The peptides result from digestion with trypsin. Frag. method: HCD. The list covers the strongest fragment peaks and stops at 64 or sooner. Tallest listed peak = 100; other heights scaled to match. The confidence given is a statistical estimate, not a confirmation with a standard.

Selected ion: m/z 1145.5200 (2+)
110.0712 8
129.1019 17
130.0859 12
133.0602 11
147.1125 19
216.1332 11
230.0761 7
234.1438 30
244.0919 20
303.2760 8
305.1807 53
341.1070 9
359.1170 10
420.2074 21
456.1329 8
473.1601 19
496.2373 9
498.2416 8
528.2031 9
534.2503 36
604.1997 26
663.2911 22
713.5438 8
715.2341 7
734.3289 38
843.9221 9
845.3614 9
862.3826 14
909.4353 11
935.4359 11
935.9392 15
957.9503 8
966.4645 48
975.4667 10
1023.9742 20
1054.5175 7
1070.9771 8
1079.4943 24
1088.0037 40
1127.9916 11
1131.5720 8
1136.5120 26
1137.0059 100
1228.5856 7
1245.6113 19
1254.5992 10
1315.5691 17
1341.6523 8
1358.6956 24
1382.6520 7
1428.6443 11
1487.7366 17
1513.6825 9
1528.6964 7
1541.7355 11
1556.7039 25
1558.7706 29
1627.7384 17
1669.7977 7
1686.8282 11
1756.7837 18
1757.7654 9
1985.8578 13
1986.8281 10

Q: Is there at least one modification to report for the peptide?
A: No modifications to list.

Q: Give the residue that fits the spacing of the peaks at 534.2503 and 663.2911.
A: A gap of 129.0408 fits glutamate (E), residue mass 129.0426.

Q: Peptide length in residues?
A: It has 20 residues.

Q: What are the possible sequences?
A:
* DQDNMQAELNRLQAENDASK: 0.99

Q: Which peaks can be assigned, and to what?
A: 129.1019 (y1-H2O), 130.0859 (y1-NH3), 147.1125 (y1), 216.1332 (y2-H2O), 230.0761 (DN internal), 234.1438 (y2), 244.0919 (b2), 305.1807 (y3), 341.1070 (b3-H2O), 359.1170 (b3), 420.2074 (y4), 456.1329 (b4-NH3), 473.1601 (b4), 534.2503 (y5), 604.1997 (b5), 663.2911 (y6), 715.2341 (b6-NH3), 734.3289 (y7), 843.9221 (y15^2), 845.3614 (y8-NH3), 862.3826 (y8), 909.4353 (y16^2), 957.9503 (y17-NH3^2), 966.4645 (y17^2), 975.4667 (y9), 1023.9742 (y18^2), 1079.4943 (y19-NH3^2), 1088.0037 (y19^2), 1131.5720 (y10), 1136.5120 (p-H2O^2), 1137.0059 (p-NH3^2), 1228.5856 (y11-NH3), 1245.6113 (y11), 1315.5691 (b11), 1358.6956 (y12), 1428.6443 (b12), 1487.7366 (y13), 1541.7355 (y14-NH3), 1556.7039 (b13), 1558.7706 (y14), 1627.7384 (b14), 1669.7977 (y15-NH3), 1686.8282 (y15), 1756.7837 (b15), 1985.8578 (b17)

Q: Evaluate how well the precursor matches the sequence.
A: From the calculated m/z, 1145.5219, an error of -1.6 ppm follows.